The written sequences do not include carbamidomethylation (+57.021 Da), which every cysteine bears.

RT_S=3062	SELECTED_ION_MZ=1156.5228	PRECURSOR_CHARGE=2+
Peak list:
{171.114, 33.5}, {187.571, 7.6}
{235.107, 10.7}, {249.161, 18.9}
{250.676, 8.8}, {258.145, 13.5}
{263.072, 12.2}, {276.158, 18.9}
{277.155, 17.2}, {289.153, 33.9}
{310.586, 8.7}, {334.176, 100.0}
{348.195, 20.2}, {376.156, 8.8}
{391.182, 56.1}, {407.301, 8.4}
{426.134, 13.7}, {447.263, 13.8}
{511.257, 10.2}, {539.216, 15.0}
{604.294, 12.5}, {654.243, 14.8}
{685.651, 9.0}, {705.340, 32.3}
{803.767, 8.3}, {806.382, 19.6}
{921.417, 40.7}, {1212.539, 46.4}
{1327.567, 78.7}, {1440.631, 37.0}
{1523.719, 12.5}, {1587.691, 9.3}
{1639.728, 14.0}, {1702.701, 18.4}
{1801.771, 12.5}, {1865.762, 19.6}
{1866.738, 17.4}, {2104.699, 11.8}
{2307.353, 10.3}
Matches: {"VAYLYDM(ox)IDYQDTTNVDEK": "firm, 99%"}
Modified residues: oxidation on M7
Molecular formula: C101H150N22O38S
Error: +4.7 ppm
Bond coverage: 14 of 18
Species: Sordaria macrospora
Stretches of unproven order: V1-A2, Y10-Q11, N15-V16, E18-K19
Annotation: 276.158 (y2); 391.182 (y3); 604.294 (y5); 705.340 (y6); 806.382 (y7); 921.417 (y8); 1212.539 (y10); 1327.567 (y11); 1440.631 (y12); 1587.691 (y13); 1702.701 (y14); 1865.762 (y15); 171.114 (b2); 334.176 (b3); 447.263 (b4); 258.145 (y2-H2O); 1801.771 (y15-CH4SO); 235.107 (int(AY)); 249.161 (int(YL-CO)); 263.072 (int(DM(ox))); 277.155 (int(YL)); 348.195 (int(AYL)); 376.156 (int(DM(ox)I)); 426.134 (int(YDM(ox))); 511.257 (int(AYLY)); 539.216 (int(LYDM(ox)))

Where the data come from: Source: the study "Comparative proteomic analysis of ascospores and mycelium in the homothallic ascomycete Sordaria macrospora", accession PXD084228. The sample material stems from Sordaria macrospora. Sample conditions: genotype: wild type; medium: SWG medium. The digestion used trypsin. Run on Q Exactive HF, fragmented with HCD.